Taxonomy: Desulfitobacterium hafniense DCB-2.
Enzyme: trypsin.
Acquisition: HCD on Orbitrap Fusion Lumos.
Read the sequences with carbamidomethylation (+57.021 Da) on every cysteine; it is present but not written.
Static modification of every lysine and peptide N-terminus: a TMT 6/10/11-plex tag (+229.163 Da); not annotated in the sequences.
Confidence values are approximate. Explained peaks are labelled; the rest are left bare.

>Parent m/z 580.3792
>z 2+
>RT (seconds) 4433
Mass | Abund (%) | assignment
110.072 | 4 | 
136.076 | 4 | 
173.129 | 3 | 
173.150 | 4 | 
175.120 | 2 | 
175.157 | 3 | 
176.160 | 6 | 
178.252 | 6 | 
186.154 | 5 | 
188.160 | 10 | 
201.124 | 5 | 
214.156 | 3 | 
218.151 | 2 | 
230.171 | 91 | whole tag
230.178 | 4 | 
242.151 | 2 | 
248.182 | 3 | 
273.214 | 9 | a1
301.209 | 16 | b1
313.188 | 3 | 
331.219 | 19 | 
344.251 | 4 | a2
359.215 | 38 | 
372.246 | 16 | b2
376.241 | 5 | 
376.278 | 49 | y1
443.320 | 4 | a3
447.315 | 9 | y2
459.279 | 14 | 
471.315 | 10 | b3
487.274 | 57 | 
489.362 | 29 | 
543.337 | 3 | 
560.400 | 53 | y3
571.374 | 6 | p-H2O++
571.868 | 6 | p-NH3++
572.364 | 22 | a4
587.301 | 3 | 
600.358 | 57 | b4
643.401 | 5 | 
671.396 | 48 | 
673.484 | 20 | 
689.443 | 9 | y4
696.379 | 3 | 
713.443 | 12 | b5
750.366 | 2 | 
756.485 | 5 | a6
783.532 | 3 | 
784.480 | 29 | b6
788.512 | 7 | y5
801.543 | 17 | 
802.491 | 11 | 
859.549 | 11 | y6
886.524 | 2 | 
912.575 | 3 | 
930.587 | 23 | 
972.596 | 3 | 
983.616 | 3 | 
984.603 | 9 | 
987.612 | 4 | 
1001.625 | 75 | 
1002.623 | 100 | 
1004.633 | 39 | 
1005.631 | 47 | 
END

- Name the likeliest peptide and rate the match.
  AAVELAK [99%]

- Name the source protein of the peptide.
  ATP-dependent protease subunit HslV (hslV, B8FRG9), residues 79 to 85.

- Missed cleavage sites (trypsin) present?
  No.

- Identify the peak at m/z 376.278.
  mz=376.278; ion=y1; description=the last residue (K), charge 1+